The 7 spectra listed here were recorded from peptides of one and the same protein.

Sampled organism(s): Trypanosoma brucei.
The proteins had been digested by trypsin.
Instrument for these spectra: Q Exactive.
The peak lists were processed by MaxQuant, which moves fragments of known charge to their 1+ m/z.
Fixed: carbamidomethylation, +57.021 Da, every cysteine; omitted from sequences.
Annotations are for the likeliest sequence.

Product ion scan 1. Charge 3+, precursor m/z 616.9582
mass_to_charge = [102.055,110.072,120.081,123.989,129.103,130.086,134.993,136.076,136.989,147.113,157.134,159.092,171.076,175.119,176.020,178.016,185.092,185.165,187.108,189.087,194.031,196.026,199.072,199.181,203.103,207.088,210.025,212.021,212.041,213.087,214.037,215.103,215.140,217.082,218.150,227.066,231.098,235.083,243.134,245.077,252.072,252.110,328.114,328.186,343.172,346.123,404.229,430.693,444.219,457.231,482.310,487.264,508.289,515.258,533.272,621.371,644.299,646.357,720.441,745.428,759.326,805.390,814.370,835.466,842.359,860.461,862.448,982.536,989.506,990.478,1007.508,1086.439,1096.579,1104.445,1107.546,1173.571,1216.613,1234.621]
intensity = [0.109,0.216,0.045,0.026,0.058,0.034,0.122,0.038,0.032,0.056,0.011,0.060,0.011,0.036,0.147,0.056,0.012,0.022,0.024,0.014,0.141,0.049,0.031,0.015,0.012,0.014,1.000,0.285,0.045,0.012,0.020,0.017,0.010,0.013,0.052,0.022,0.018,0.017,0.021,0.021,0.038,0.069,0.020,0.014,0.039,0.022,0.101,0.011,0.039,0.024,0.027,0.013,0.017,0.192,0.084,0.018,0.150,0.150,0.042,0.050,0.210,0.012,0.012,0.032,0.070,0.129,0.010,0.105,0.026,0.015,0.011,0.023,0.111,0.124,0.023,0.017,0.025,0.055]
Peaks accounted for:
102.055	immonium E
129.103	y1-H2O
130.086	y1-NH3
147.113	y1
159.092	immonium W
218.150	y2
328.114	internal EDT-H2O
328.186	internal DVI
343.172	b3
346.123	internal EDT
404.229	y3
430.693	b8++
444.219	b4
457.231	internal EDVI
487.264	a5
515.258	b5
533.272	y4
644.299	b6
646.357	y5
745.428	y6
759.326	b7
842.359	b8-H2O
860.461	y7
1086.439	b10-H2O
1104.445	b10
Possible peptides:
* RADTAEDTEDVIEWAK (firm, 99%)

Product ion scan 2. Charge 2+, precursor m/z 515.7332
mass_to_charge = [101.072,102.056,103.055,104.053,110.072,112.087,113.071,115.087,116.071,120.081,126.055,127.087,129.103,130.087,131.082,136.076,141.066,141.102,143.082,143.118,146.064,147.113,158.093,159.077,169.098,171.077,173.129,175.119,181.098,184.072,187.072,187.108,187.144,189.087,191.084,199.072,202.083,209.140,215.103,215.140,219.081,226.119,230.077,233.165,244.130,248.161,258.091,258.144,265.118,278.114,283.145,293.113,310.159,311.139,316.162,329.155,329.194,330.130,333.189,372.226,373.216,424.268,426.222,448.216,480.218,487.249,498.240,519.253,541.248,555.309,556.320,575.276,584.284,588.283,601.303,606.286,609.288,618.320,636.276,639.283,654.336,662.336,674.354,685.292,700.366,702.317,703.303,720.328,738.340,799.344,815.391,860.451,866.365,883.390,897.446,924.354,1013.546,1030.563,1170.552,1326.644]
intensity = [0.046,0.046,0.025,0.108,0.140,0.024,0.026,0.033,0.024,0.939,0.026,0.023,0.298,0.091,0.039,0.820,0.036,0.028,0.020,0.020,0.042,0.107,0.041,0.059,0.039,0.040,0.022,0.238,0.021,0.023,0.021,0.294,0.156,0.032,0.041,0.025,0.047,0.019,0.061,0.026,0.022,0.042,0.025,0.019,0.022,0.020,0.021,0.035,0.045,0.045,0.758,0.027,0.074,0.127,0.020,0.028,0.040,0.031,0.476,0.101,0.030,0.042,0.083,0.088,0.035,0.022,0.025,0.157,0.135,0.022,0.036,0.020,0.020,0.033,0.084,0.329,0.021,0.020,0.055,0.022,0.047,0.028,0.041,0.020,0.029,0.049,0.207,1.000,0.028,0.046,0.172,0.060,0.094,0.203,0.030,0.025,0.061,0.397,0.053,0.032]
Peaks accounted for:
112.087	immonium R-NH3
120.081	immonium F
131.082	internal SA-CO
136.076	immonium Y
141.066	internal SA-H2O
158.093	y1-NH3
159.077	internal SA
175.119	y1
184.072	internal NS-H2O
187.072	internal AD
202.083	internal NS
278.114	internal YN
283.145	a2
311.139	b2
316.162	y3-NH3
333.189	y3
448.216	y4
519.253	y5
606.286	y6
702.317	y7-H2O
703.303	y7-NH3
720.328	y7
866.365	y8-NH3
883.390	y8
Possible peptides:
* FYNSADGTR (firm, 99%)

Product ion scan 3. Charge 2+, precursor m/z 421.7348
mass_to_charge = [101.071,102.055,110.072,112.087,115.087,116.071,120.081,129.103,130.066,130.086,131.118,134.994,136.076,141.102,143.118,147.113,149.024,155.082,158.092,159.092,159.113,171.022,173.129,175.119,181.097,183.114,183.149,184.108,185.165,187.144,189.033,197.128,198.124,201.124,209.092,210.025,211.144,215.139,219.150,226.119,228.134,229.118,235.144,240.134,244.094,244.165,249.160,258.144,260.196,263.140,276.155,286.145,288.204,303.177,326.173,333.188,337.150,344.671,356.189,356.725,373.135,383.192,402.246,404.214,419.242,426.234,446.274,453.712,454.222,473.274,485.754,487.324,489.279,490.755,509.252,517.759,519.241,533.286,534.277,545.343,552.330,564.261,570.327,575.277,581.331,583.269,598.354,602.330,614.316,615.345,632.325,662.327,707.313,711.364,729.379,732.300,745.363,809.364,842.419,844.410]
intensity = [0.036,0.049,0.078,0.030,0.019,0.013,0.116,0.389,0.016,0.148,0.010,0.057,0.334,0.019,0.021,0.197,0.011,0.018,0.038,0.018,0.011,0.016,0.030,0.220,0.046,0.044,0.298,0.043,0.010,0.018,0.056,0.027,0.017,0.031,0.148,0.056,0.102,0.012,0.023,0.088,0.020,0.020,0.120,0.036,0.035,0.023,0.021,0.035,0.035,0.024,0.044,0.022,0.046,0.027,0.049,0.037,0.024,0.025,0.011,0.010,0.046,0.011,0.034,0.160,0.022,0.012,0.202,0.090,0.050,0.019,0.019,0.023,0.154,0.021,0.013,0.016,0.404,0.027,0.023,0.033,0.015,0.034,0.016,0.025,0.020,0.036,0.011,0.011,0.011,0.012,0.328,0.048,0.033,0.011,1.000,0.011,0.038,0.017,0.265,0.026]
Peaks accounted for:
102.055	immonium E
129.103	y1-H2O
130.086	y1-NH3
147.113	y1
183.149	a2
211.144	b2
244.094	internal DGA
258.144	y2-H2O
276.155	y2
326.173	internal PID
356.189	y7-H2O++
373.135	internal DGAE
383.192	internal PIDG
404.214	y4
519.241	y5
583.269	internal PIDGAE
614.316	y6-H2O
632.325	y6
711.364	y7-H2O
729.379	y7
Possible peptides:
* LPIDGAEK (firm, 99%)

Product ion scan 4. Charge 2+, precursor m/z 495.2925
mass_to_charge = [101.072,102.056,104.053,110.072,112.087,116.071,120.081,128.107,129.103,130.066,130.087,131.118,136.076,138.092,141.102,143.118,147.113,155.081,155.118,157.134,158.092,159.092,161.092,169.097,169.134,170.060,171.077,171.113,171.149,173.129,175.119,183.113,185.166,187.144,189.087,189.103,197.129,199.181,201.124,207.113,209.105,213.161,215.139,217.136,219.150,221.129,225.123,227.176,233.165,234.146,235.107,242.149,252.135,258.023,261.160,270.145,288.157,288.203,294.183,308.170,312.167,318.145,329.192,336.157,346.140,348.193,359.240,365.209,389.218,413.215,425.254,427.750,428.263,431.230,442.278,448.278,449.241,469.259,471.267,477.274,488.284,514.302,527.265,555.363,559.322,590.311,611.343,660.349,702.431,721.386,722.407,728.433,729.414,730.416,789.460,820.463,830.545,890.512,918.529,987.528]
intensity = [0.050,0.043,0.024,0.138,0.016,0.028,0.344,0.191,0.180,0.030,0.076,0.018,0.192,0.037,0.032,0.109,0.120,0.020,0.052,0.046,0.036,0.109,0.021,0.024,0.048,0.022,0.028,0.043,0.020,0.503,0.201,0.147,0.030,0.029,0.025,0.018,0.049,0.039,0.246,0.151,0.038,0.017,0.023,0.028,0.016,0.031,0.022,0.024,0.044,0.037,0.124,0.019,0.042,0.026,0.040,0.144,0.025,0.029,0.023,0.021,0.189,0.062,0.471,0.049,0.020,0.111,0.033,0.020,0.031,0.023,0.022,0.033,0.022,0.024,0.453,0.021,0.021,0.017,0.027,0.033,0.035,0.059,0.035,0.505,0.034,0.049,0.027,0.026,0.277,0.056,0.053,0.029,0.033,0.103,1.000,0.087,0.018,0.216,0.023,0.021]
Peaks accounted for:
112.087	immonium R-NH3
120.081	immonium F
155.081	internal PG
158.092	y1-NH3
161.092	internal TS-CO
171.077	internal TS-H2O
173.129	a2
175.119	y1
183.113	b2-H2O
189.087	internal TS
199.181	internal LL-CO
201.124	b2
207.113	internal SF-CO
227.176	internal LL
233.165	internal FL-CO
235.107	internal SF
261.160	internal FL
270.145	b3-H2O
288.157	b3
312.167	y3-NH3
318.145	internal TSF-H2O
329.192	y3
336.157	internal TSF
348.193	internal SFL
425.254	y4-NH3
442.278	y4
449.241	internal TSFL
555.363	y5
702.431	y6
789.460	y7
890.512	y8
Possible peptides:
* VTSFLLPGR (firm, 99%)

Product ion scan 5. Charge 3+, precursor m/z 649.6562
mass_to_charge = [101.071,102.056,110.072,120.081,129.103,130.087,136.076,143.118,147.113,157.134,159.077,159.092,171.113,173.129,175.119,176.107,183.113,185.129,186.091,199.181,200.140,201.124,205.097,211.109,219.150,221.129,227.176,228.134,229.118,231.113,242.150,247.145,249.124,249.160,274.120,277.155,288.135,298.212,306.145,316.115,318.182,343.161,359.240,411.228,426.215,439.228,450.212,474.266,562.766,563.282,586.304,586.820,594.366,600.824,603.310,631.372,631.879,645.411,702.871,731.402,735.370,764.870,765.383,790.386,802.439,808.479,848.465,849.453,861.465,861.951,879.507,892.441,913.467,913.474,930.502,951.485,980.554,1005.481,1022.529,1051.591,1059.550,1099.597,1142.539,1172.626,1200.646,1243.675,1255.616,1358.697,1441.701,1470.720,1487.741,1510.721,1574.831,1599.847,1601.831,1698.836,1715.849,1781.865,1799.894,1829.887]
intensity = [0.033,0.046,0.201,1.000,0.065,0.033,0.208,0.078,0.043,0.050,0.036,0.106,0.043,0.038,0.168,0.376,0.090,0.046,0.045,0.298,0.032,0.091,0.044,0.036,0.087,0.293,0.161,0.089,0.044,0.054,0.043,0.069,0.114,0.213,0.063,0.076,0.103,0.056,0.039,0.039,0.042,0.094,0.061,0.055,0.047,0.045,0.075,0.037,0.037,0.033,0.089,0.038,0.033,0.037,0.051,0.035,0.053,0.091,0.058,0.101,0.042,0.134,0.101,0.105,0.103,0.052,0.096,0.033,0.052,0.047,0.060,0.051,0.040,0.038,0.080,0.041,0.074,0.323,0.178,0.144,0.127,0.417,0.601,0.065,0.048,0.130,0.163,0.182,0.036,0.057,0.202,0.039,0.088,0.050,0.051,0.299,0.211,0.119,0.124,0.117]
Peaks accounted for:
110.072	immonium H
120.081	immonium F
136.076	immonium Y
143.118	internal GI-CO
159.077	internal TG
159.092	immonium W
171.113	internal GI
173.129	internal IS-CO
175.119	y1
183.113	internal IS-H2O
201.124	internal IS
205.097	internal GF
221.129	a2
231.113	b2-H2O
249.124	b2
274.120	internal SW
288.135	b3-H2O
306.145	b3
439.228	y3
562.766	y9-H2O++
586.304	y4
764.870	y12++
790.386	y6
1005.481	y8
1142.539	y9
1255.616	y10
1441.701	y11
1510.721	y12-H2O
1698.836	y14
1781.865	y15-H2O
1799.894	y15
Possible peptides:
* FTGISWLHNTGFFYTR (firm, 99%)

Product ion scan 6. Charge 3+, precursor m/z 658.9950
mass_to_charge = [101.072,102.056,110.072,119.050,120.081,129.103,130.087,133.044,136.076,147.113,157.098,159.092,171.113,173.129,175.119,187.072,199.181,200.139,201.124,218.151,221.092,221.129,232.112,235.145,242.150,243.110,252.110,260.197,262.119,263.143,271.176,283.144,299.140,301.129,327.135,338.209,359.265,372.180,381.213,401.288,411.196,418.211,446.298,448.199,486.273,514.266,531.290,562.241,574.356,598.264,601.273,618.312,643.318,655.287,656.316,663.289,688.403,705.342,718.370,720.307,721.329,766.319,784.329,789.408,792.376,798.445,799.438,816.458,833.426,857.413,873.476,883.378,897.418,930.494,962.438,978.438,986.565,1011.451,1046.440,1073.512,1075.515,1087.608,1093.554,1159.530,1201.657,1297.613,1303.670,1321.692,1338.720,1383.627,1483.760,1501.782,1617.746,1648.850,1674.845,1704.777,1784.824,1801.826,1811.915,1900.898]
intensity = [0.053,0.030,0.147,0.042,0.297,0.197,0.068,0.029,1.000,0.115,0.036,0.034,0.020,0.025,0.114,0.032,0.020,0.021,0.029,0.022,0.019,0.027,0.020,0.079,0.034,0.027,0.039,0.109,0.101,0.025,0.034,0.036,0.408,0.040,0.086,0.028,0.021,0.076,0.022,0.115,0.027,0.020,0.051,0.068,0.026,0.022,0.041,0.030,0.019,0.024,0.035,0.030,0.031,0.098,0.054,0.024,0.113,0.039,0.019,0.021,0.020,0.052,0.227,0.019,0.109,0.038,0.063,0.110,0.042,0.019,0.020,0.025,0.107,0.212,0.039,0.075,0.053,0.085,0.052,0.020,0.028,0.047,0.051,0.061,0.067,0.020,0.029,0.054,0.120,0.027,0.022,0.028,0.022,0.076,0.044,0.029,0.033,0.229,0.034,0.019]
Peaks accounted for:
101.072	immonium Q
110.072	immonium H
120.081	immonium F
129.103	y1-H2O
130.087	y1-NH3
136.076	immonium Y
147.113	y1
171.113	internal GL
242.150	internal LQ
243.110	internal QN
252.110	internal HN
260.197	y2
299.140	a2
301.129	internal YH
327.135	b2
359.265	y3
446.298	y4
448.199	internal FYH
562.241	internal FYHN
574.356	y5
688.403	y6
798.445	y7-H2O
799.438	y7-NH3
816.458	y7
986.565	y9
1046.440	b8
1087.608	y10
1159.530	b9
1201.657	y11
1321.692	y12-NH3
1338.720	y12
1383.627	b11-H2O
1483.760	y13-H2O
1501.782	y13
1648.850	y14
1811.915	y15
Possible peptides:
* YYFYHNTGLQNQSVLK (firm, 99%)

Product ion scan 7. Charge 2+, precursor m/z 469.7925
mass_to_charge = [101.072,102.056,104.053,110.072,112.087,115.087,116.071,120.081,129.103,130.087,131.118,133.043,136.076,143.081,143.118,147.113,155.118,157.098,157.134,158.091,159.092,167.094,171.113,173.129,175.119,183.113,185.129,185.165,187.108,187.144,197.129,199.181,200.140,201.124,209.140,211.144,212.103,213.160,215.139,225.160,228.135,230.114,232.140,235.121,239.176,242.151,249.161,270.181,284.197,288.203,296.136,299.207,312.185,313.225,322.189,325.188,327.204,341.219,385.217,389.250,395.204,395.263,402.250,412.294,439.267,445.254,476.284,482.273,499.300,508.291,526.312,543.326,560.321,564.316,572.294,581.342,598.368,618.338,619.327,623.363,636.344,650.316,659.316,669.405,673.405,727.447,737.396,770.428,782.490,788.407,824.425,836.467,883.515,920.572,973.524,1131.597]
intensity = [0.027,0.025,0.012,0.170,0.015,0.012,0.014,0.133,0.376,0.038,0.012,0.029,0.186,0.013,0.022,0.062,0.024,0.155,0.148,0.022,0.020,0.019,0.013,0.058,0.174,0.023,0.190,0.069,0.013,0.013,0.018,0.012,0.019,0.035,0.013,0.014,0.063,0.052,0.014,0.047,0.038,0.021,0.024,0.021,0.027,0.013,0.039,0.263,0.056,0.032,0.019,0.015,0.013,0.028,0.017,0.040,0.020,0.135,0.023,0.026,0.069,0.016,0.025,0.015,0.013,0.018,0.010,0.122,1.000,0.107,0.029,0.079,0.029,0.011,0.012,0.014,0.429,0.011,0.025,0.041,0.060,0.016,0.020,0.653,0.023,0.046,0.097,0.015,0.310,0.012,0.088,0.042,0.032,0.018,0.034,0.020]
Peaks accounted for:
112.087	immonium R-NH3
129.103	a2
143.118	internal AV-CO
157.098	b2
157.134	internal LA-CO
158.091	y1-NH3
171.113	internal AV
175.119	y1
185.129	internal LA
185.165	internal VL-CO
197.129	internal VP
200.140	internal NI-CO
212.103	internal PN
213.160	internal VL
228.135	internal NI
270.181	b3
284.197	internal VLA
288.203	y2
313.225	a4
325.188	internal PNI
341.219	b4
385.217	y3-NH3
402.250	y3
482.273	y4-NH3
499.300	y4
581.342	y5-NH3
598.368	y5
669.405	y6
782.490	y7
Possible peptides:
* GVLAVPNIR (firm, 99%)

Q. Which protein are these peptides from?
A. Prolyl endopeptidase (Tb10.6k15.2520, Q38AG2).

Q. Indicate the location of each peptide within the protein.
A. YYFYHNTGLQNQSVLK (85-100), RADTAEDTEDVIEWAK (157-172), FTGISWLHNTGFFYTR (173-188), LPIDGAEK (266-273), VTSFLLPGR (394-402), FYNSADGTR (437-445), GVLAVPNIR (492-500).

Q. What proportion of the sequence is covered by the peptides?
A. 83 of the 698 residues, or 12%.